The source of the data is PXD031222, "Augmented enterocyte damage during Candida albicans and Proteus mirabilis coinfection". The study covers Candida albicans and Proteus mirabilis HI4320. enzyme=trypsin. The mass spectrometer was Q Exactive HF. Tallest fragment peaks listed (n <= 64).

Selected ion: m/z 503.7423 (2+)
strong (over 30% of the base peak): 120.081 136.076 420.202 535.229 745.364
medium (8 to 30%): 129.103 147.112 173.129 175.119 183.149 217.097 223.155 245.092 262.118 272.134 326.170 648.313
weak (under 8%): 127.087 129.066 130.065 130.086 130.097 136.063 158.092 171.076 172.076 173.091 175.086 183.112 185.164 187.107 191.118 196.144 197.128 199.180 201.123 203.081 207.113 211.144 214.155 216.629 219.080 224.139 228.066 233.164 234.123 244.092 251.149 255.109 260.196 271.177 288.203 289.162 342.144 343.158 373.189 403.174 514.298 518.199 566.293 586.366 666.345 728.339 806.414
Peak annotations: y1 175.119, y2 289.162, y3 420.202, y4 535.229, y5 648.313, y6 745.364, y6^2 373.189, b2 262.118, y1-17 158.092, y2-17 272.134, y3-17 403.174, y4-17 518.199, y6-17 728.339, b2-17 245.092, b3-17 342.144, a2 234.123, internal PI-28 183.149, internal PI 211.144, internal PID 326.170, Imm-F 120.081
Call: FNPIDMNR [almost certain]
Chemical formula: C43H67N13O13S
Calculated mass: 1005.4702 Da
Error: -0.2 ppm
Matched intensity: 61%
Bonds covered: 6 of 7
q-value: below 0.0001
Taxon: Proteus mirabilis
Neutral mass: 1005.470 Da
Order not fixed by the main ion series: F1-N2